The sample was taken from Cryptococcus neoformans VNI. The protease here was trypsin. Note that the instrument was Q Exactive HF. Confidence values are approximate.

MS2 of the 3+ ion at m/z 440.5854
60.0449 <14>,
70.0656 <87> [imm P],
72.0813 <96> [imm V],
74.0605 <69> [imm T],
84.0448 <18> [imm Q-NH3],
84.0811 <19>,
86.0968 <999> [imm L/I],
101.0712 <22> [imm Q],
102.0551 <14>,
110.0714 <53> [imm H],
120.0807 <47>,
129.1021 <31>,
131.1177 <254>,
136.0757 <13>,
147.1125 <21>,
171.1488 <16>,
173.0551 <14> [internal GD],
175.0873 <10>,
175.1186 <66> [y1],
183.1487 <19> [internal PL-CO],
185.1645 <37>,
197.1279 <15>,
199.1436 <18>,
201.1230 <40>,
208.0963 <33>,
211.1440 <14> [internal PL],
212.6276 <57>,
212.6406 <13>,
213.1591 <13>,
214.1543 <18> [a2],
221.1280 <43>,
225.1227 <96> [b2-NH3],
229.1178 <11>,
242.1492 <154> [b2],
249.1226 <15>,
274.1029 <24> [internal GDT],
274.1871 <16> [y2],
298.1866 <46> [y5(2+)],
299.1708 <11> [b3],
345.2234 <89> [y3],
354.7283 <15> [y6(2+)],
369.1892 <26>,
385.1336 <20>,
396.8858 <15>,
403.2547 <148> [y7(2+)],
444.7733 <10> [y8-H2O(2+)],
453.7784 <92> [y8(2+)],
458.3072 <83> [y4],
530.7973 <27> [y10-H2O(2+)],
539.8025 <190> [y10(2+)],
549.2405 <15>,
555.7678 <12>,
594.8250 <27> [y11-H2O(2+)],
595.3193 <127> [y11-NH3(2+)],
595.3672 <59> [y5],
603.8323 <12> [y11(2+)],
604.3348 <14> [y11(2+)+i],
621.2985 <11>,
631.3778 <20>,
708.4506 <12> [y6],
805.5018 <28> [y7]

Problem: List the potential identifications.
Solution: LQGDTPLHIAVR
Reliability: secure

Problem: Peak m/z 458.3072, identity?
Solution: The signal at m/z 458.3072 corresponds to y4, namely the last 4 residues (IAVR), charge 1+.